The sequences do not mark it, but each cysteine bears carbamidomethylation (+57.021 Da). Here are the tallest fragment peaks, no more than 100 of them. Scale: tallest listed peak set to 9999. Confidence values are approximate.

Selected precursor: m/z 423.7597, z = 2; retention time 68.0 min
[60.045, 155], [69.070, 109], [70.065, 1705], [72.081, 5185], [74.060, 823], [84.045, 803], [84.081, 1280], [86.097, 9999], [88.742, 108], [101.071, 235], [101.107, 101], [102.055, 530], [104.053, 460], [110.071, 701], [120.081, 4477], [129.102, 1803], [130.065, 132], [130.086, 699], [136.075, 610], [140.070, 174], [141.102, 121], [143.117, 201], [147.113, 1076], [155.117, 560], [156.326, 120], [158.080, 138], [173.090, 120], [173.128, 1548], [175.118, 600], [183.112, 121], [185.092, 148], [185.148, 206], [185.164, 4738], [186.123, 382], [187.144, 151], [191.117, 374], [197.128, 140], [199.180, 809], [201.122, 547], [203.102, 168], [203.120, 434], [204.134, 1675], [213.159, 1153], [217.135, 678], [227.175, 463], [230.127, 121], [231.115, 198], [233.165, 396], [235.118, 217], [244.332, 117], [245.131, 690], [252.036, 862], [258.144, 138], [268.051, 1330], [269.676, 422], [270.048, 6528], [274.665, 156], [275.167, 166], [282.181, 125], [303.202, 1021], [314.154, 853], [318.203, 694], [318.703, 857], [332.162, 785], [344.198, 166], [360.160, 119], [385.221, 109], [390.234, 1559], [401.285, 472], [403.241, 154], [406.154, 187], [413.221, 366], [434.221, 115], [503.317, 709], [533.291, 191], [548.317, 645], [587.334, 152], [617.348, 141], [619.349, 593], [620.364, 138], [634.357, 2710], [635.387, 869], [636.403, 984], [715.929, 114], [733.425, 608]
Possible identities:
1. LVMLSVGK (very high)
Modifications: none | Chemical formula: C38H71N9O10S | Monoisotopic mass: 845.5045 Da | Mass error: +0.5 ppm | Matched intensity: 56% | Protein: SLC25A2_15 (MEDL_43792, A0A8S3TBP2) | Organism: Mytilus edulis | Order not fixed by the main ion series: none
Fragment matches: 60.045 (immonium S), 72.081 (immonium V), 84.081 (immonium K-NH3), 86.097 (immonium L/I), 101.107 (immonium K), 104.053 (immonium M), 129.102 (y1-H2O), 130.086 (y1-NH3), 147.113 (y1), 173.128 (internal-LS-CO), 183.112 (internal-LS-H2O), 185.164 (a2), 186.123 (y2-H2O), 201.122 (internal-LS), 203.120 (internal-VM-CO), 204.134 (y2), 213.159 (b2), 217.135 (internal-ML-CO), 231.115 (internal-VM), 245.131 (internal-ML), 303.202 (y3), 314.154 (internal-MLS-H2O), 332.162 (internal-MLS), 344.198 (b3), 390.234 (y4), 503.317 (y5), 634.357 (y6), 733.425 (y7)

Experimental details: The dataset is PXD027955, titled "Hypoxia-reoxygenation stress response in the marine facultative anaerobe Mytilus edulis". The material is from Mytilus edulis. Conditions of this sample: material: digestive gland mitochondria; extract: phosphoprotein enrichment; treatment: hypoxia-reoxygenation (10 min anoxia, 15 min reoxygenation). Digest: trypsin. The spectra were recorded on Q Exactive.